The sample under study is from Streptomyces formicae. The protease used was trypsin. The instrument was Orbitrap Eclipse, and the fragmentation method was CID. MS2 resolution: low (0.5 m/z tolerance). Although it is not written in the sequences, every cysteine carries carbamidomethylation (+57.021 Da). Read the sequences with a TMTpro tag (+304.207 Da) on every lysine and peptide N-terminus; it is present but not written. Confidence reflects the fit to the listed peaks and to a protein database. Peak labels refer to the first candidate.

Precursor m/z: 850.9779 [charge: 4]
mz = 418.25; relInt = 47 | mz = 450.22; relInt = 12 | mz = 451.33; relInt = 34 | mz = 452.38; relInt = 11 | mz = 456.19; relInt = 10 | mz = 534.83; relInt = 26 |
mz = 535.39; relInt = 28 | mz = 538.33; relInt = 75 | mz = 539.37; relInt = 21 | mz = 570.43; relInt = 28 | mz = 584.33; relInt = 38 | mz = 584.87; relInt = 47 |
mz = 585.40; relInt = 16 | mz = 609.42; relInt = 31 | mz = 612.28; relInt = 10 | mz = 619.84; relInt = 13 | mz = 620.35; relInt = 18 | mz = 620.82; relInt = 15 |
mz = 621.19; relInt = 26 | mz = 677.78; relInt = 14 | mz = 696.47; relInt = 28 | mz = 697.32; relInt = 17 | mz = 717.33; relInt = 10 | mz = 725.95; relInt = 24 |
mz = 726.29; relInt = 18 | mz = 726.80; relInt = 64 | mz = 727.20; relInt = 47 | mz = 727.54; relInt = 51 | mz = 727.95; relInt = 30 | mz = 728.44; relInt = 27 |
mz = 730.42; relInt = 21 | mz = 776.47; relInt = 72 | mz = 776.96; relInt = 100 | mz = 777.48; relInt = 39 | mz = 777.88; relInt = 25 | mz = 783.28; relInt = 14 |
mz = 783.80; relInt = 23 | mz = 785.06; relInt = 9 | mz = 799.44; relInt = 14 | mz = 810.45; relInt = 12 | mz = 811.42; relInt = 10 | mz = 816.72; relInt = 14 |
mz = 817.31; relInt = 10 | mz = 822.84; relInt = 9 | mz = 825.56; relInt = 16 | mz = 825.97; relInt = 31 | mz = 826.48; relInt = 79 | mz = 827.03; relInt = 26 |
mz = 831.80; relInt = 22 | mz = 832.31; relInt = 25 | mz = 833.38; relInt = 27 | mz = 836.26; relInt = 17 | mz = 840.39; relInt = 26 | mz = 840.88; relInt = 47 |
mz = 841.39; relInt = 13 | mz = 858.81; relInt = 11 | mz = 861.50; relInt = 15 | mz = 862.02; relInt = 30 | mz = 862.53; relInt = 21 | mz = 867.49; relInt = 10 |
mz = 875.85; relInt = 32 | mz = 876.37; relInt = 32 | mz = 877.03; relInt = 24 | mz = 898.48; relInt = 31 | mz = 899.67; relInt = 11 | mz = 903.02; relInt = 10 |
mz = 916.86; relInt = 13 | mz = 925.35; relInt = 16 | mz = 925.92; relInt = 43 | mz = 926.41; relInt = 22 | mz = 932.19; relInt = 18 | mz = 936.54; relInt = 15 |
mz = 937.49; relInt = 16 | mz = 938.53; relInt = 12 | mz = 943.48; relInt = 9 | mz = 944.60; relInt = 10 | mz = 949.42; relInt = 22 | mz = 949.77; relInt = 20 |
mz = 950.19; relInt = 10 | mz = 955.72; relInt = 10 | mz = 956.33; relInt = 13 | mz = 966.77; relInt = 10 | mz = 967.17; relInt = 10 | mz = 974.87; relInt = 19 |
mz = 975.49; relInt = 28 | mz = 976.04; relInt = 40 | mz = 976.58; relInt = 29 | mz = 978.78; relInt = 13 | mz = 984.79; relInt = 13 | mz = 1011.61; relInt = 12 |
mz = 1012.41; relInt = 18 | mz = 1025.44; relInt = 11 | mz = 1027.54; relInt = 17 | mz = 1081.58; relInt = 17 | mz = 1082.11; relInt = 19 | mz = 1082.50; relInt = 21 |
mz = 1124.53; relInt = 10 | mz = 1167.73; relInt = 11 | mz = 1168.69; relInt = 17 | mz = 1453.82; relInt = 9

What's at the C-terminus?
Lysine (K)

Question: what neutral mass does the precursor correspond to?
3399.882 Da, which is the difference m/z − 1.00728 multiplied by 4.

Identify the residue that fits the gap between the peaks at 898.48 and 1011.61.
Difference 113.13, in line with leucine or isoleucine (L/I) (residue mass 113.08).

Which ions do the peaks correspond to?
y1 451.33
y2 538.33
y3 609.42
y4 696.47
y5 810.45
y9 2+ 570.43
y15 2+ 875.85
y16 2+ 925.92
y19 2+ 1082.11
b1 418.25
b6 799.44
b7 898.48
b8 1011.61
b10 1167.73
b15 2+ 826.48
b16 2+ 861.50
b18 2+ 976.04
y7-H2O 936.54
y7-NH3 937.49
y1 iso1 452.38
y2 iso1 539.37
b7 iso1 899.67
y7-NH3 iso1 938.53

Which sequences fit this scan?
LPGGGLVLGVADVVVANDPITGQGSNSASK, probability 99%

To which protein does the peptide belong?
Putative oxygenase subunit (KY5_5431, A0A291QFF6), residues 284 to 313.